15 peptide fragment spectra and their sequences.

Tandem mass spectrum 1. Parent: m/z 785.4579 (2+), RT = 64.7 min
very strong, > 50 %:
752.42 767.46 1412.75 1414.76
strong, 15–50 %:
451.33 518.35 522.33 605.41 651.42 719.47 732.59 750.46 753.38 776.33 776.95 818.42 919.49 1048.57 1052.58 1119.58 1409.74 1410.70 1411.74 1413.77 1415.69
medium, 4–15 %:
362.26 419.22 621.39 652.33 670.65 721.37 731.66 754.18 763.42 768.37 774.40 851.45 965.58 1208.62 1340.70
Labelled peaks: {"451.33": "y1 +K[TMTpro]", "522.33": "y2 +A", "651.42": "y3 +E", "752.42": "y4 +T", "851.45": "y5 +V", "965.58": "y6 +N", "1052.58": "y7 +S", "1208.62": "y9 +GV", "362.26": "b1 +[TMTpro]-G", "419.22": "b2 +G", "518.35": "b3 +V", "605.41": "b4 +S", "719.47": "b5 +N", "818.42": "b6 +V", "919.49": "b7 +T", "1048.57": "b8 +E", "1119.58": "b9 +A", "776.33": "precursor-H2O^2+"}
Likeliest peptide: [TMTpro]-GGVSNVTEAK[TMTpro], 0.99
Modifications: a TMTpro tag on the N-terminus and a TMTpro tag on K10

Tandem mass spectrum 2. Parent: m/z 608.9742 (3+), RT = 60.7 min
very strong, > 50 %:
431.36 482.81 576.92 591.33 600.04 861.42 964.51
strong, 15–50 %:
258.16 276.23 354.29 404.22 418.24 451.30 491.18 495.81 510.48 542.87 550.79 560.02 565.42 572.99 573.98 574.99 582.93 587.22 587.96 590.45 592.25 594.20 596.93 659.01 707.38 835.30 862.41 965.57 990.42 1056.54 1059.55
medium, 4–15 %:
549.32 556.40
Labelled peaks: {"276.23": "y2 +TR", "404.22": "y3 +Q", "491.18": "y4 +S", "861.42": "y8", "431.36": "y8^2+", "990.42": "y9 +E", "495.81": "y9^2+", "560.02": "y10^2+ +Q", "594.20": "b2 +[TMTpro]-EC[Carbamidomethyl]", "707.38": "b3 +I", "835.30": "b4 +Q", "964.51": "b5 +E", "258.16": "y2-H2O", "550.79": "y10-H2O^2+", "659.01": "b9-H2O^2+", "862.41": "y8 M+1", "965.57": "b5 M+1"}
Likeliest peptide: [TMTpro]-EC[Carbamidomethyl]IQEPSSVSQTR, 0.99
Modifications: a TMTpro tag on the N-terminus and carbamidomethylation on C2

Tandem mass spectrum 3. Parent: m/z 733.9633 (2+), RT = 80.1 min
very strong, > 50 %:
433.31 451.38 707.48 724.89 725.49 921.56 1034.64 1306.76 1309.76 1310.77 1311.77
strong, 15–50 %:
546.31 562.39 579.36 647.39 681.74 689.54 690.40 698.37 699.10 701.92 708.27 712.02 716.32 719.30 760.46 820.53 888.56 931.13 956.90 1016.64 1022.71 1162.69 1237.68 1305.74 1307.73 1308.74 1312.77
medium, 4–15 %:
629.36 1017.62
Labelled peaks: {"451.38": "y1 +K[TMTpro]", "579.36": "y2 +Q", "707.48": "y3 +Q", "820.53": "y4 +L", "921.56": "y5 +T", "1034.64": "y6 +L", "433.31": "b1 +[TMTpro]-Q", "546.31": "b2 +L", "647.39": "b3 +T", "760.46": "b4 +L", "888.56": "b5 +Q", "1016.64": "b6 +Q", "562.39": "y2-NH3", "690.40": "y3-NH3", "629.36": "b3-H2O", "724.89": "precursor-H2O^2+"}
Likeliest peptide: [TMTpro]-QLTLQQK[TMTpro], 0.99
Modifications: a TMTpro tag on the N-terminus and a TMTpro tag on K7

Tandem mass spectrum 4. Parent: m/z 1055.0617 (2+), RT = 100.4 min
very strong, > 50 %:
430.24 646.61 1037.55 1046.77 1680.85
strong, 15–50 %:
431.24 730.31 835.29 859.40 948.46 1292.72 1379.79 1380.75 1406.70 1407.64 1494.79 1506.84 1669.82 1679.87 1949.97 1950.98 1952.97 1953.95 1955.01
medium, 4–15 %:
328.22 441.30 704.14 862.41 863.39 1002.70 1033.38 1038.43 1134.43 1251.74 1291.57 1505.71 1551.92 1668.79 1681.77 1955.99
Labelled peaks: {"430.24": "y4", "730.31": "y7 +NGE", "859.40": "y8 +E", "1291.57": "y9 +K[TMTpro]", "646.61": "y9^2+", "1406.70": "y10 +D", "704.14": "y10^2+", "1505.71": "y11 +V", "1668.79": "y12 +Y", "948.46": "y14^2+ +LI", "328.22": "b3 +[Acetyl]-ATL", "441.30": "b4 +I", "1379.79": "b9", "1679.87": "b12 +NGE", "431.24": "y4 M+1", "1407.64": "y10 M+1"}
Likeliest peptide: [Acetyl]-ATLIYVDK[TMTpro]ENGEPGTR, 0.99
Modifications: acetylation on the N-terminus and a TMTpro tag on K8

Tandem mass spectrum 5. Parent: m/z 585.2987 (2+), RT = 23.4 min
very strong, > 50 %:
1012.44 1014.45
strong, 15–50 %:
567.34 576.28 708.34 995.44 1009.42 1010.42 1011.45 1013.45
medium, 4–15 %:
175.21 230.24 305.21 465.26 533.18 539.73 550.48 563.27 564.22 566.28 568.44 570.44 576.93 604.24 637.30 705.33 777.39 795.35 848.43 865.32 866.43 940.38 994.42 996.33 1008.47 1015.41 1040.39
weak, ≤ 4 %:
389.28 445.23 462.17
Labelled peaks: {"175.21": "y1 +R", "462.17": "y4 +SAE", "533.18": "y5 +A", "604.24": "y6 +A", "705.33": "y7 +T", "465.26": "b1 +[TMTpro]-C[Carbamidomethyl]", "566.28": "b2 +T", "637.30": "b3 +A", "708.34": "b4 +A", "795.35": "b5 +S", "866.43": "b6 +A", "995.44": "b7 +E", "445.23": "y4-NH3", "777.39": "b5-H2O", "848.43": "b6-H2O", "576.28": "precursor-H2O^2+", "996.33": "b7 M+1"}
Likeliest peptide: [TMTpro]-C[Carbamidomethyl]TAASAER, 0.99
Modifications: a TMTpro tag on the N-terminus and carbamidomethylation on C1

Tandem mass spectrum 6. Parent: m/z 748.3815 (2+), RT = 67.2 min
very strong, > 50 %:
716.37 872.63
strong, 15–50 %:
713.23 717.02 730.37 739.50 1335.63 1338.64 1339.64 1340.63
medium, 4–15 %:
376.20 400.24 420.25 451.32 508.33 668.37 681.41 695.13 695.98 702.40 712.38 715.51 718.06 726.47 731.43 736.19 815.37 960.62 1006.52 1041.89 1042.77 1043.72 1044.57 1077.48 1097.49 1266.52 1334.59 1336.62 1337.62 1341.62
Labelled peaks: {"451.32": "y1 +K[TMTpro]", "508.33": "y2 +G", "668.37": "y3 +C[Carbamidomethyl]", "815.37": "y4 +F", "681.41": "b3 +[TMTpro]-SC[Carbamidomethyl]E", "739.50": "precursor-H2O^2+"}
Likeliest peptide: [TMTpro]-SC[Carbamidomethyl]EFC[Carbamidomethyl]GK[TMTpro], 0.90
Modifications: a TMTpro tag on the N-terminus, carbamidomethylation on C2, carbamidomethylation on C5 and a TMTpro tag on K7

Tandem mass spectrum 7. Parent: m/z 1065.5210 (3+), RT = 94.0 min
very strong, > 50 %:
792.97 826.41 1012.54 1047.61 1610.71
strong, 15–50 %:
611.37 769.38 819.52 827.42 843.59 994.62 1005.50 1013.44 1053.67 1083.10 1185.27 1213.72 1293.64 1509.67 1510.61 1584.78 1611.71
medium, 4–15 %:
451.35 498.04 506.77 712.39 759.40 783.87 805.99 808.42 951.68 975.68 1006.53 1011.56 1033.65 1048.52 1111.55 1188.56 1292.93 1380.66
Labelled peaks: {"451.35": "y1 +K[TMTpro]", "611.37": "y2 +C[Carbamidomethyl]", "712.39": "y3 +T", "769.38": "y4 +G", "826.41": "y5 +G", "1012.54": "y6 +W", "506.77": "y6^2+", "1111.55": "y7 +V", "1584.78": "y12", "792.97": "y12^2+", "843.59": "y13^2+ +T", "951.68": "y15^2+ +SE", "819.52": "b5", "1005.50": "b7 +GE", "1293.64": "b10 +SNS", "1380.66": "b11 +S", "1509.67": "b12 +E", "1610.71": "b13 +T", "805.99": "b13^2+", "1185.27": "b20^2+", "1213.72": "b21^2+ +G", "1292.93": "b23^2+ +GT", "808.42": "y5-H2O", "783.87": "y12-H2O^2+", "1033.65": "b18-H2O^2+", "1083.10": "b19-H2O^2+", "1188.56": "y20^2+ or b9-H2O", "827.42": "y5 M+1", "1006.53": "b7 M+1", "1013.44": "y6 M+1", "1510.61": "b12 M+1", "1611.71": "b13 M+1"}
Likeliest peptide: [TMTpro]-ASNLEGESNSSETPSTSTVWGGTC[Carbamidomethyl]K[TMTpro], 0.99
Modifications: a TMTpro tag on the N-terminus, carbamidomethylation on C24 and a TMTpro tag on K25

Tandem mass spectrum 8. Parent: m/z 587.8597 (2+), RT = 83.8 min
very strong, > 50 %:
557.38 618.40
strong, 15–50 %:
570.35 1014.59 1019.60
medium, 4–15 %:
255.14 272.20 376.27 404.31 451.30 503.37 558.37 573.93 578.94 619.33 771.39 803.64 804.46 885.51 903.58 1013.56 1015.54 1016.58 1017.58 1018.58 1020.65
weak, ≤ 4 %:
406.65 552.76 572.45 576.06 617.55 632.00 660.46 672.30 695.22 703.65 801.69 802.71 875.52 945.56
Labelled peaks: {"272.20": "y2 +PR", "557.38": "y5 +VSV", "672.30": "y6 +D", "771.39": "y7 +V", "404.31": "b1 +[TMTpro]-V", "503.37": "b2 +V", "618.40": "b3 +D", "804.46": "b5 +VS", "903.58": "b6 +V", "255.14": "y2-NH3", "885.51": "b6-H2O", "376.27": "a1", "875.52": "a6", "578.94": "precursor-H2O^2+", "558.37": "y5 M+1", "619.33": "b3 M+1"}
Likeliest peptide: [TMTpro]-VVDVSVPR, 0.99
Modifications: a TMTpro tag on the N-terminus

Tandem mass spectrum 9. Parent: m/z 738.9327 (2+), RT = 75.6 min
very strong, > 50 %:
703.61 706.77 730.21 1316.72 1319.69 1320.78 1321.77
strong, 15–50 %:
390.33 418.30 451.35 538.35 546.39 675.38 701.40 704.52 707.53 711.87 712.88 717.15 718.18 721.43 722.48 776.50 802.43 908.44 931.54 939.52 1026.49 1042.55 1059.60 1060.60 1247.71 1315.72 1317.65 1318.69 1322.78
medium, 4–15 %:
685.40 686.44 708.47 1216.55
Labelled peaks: {"451.35": "y1 +K[TMTpro]", "538.35": "y2 +S", "701.40": "y3 +Y", "802.43": "y4 +T", "931.54": "y5 +E", "1059.60": "y6 +Q", "418.30": "b1 +[TMTpro]-L", "546.39": "b2 +Q", "675.38": "b3 +E", "776.50": "b4 +T", "939.52": "b5 +Y", "1026.49": "b6 +S", "1042.55": "y6-NH3", "390.33": "a1", "730.21": "precursor-H2O^2+", "1060.60": "y6 M+1"}
Likeliest peptide: [TMTpro]-LQETYSK[TMTpro], 0.99
Modifications: a TMTpro tag on the N-terminus and a TMTpro tag on K7

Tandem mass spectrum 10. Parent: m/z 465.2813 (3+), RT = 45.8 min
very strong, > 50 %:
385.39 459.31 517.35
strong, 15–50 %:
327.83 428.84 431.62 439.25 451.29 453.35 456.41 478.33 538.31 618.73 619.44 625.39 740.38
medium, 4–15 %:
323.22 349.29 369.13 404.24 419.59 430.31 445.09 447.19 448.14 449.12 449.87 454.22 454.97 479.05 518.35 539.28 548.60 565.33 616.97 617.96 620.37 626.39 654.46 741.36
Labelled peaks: {"451.29": "y1 +K[TMTpro]", "538.31": "y2 +S", "625.39": "y3 +S", "740.38": "y4 +D", "439.25": "y5^2+ +H", "404.24": "b1 +[TMTpro]-V", "517.35": "b2 +L", "654.46": "b3 +H", "327.83": "b3^2+", "385.39": "b4^2+ +D", "428.84": "b5^2+ +S", "459.31": "precursor-H2O^3+", "518.35": "b2 M+1", "539.28": "y2 M+1", "741.36": "y4 M+1"}
Likeliest peptide: [TMTpro]-VLHDSSK[TMTpro], 0.99
Modifications: a TMTpro tag on the N-terminus and a TMTpro tag on K7

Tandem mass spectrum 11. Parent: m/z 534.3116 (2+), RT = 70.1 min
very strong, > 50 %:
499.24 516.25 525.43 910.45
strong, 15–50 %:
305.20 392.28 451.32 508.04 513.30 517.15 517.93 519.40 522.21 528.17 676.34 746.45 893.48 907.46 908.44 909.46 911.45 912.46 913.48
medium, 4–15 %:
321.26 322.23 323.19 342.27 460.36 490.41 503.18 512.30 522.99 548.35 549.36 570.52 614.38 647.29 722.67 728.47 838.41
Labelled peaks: {"676.34": "y6", "392.28": "b1 +[TMTpro]-S", "647.29": "b4 +PAS", "746.45": "b5 +V", "893.48": "b6 +F", "728.47": "b5-H2O", "525.43": "precursor-H2O^2+"}
Likeliest peptide: [TMTpro]-SPASVFR, 0.95
Modifications: a TMTpro tag on the N-terminus

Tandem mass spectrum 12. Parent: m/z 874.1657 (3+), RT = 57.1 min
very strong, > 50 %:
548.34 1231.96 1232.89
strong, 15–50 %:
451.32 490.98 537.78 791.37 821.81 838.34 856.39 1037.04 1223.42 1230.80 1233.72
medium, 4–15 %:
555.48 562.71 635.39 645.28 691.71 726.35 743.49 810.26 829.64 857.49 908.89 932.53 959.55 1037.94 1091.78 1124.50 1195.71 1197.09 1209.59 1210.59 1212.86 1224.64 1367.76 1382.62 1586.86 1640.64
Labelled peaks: {"451.32": "y1 +K[TMTpro]", "548.34": "y2 +P", "490.98": "y3^2+ +K[TMTpro]", "555.48": "y4^2+ +E", "1367.76": "y6 +EE", "1124.50": "b4", "562.71": "b4^2+", "1382.62": "b6 +EE", "1640.64": "b8 +EE", "1037.04": "b9^2+ +K[TMTpro]", "1091.78": "y4-H2O"}
Likeliest peptide: [TMTpro]-EK[TMTpro]EEEEEEK[TMTpro]PK[TMTpro], 0.99
Modifications: a TMTpro tag on the N-terminus, a TMTpro tag on K2, a TMTpro tag on K9 and a TMTpro tag on K11

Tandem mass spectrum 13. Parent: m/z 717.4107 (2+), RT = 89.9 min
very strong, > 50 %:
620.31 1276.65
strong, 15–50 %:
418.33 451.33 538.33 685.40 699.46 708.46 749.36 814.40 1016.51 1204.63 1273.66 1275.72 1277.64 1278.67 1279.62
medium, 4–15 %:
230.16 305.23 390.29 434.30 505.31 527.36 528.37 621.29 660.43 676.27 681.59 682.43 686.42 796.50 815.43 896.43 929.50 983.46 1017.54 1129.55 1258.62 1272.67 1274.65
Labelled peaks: {"451.33": "y1 +K[TMTpro]", "538.33": "y2 +S", "685.40": "y3 +F", "814.40": "y4 +E", "929.50": "y5 +D", "1016.51": "y6 +S", "418.33": "b1 +[TMTpro]-L", "505.31": "b2 +S", "620.31": "b3 +D", "749.36": "b4 +E", "896.43": "b5 +F", "983.46": "b6 +S", "434.30": "y1-NH3", "796.50": "y4-H2O", "390.29": "a1", "708.46": "precursor-H2O^2+", "621.29": "b3 M+1", "686.42": "y3 M+1", "815.43": "y4 M+1", "1017.54": "y6 M+1"}
Likeliest peptide: [TMTpro]-LSDEFSK[TMTpro], 0.99
Modifications: a TMTpro tag on the N-terminus and a TMTpro tag on K7

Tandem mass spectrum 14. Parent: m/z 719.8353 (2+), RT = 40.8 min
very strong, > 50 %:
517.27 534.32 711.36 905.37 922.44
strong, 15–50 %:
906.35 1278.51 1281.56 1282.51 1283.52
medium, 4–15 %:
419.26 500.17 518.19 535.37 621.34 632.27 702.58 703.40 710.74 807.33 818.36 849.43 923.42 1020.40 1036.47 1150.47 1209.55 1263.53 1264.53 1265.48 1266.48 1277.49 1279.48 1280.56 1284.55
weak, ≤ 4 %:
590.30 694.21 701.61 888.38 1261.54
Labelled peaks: {"517.27": "y4", "632.27": "y5 +D", "818.36": "y6 +W", "905.37": "y7 +S", "1020.40": "y8 +D", "419.26": "b1 +[TMTpro]-N", "534.32": "b2 +D", "621.34": "b3 +S", "807.33": "b4 +W", "922.44": "b5 +D", "1036.47": "b6 +N", "1150.47": "b7 +N", "1264.53": "b8 +N", "500.17": "y4-NH3", "888.38": "y7-NH3", "710.74": "precursor-H2O^2+", "518.19": "y4 M+1", "535.37": "b2 M+1", "906.35": "y7 M+1", "923.42": "b5 M+1", "1265.48": "b8 M+1"}
Likeliest peptide: [TMTpro]-NDSWDNNNR, 0.99
Modifications: a TMTpro tag on the N-terminus

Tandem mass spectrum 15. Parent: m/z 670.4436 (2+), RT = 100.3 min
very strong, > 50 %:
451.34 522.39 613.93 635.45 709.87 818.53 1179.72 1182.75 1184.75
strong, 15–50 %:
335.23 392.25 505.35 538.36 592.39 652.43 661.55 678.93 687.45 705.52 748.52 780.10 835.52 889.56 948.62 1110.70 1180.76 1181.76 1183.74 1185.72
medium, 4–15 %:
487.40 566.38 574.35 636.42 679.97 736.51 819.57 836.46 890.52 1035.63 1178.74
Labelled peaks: {"451.34": "y1 +K[TMTpro]", "522.39": "y2 +A", "635.45": "y3 +L", "748.52": "y4 +L", "835.52": "y5 +S", "948.62": "y6 +L", "392.25": "b1 +[TMTpro]-S", "505.35": "b2 +L", "592.39": "b3 +S", "705.52": "b4 +L", "818.53": "b5 +L", "889.56": "b6 +A", "487.40": "b2-H2O", "574.35": "b3-H2O", "687.45": "b4-H2O", "661.55": "precursor-H2O^2+", "636.42": "y3 M+1", "819.57": "b5 M+1", "836.46": "y5 M+1", "890.52": "b6 M+1"}
Likeliest peptide: [TMTpro]-SLSLLAK[TMTpro], 0.98
Modifications: a TMTpro tag on the N-terminus and a TMTpro tag on K7

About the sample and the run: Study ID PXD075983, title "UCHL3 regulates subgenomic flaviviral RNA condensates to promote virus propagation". Species sampled: Homo sapiens. The study asks which host proteins associate with Zika virus subgenomic flaviviral RNA (sfRNA) during infection. HEK293 cells expressing a BoxB-tagged sfRNA or a control RNA motif together with the BASU biotin ligase were infected with Zika virus or mock-infected, and biotinylated proteins were captured on streptavidin and quantified by isobaric-labelled LC-MS/MS. Proteins were cut into peptides with trypsin. Spectra were recorded on Q Exactive HF using CID fragmentation. Low-resolution MS/MS; allow 0.5 m/z on fragment masses.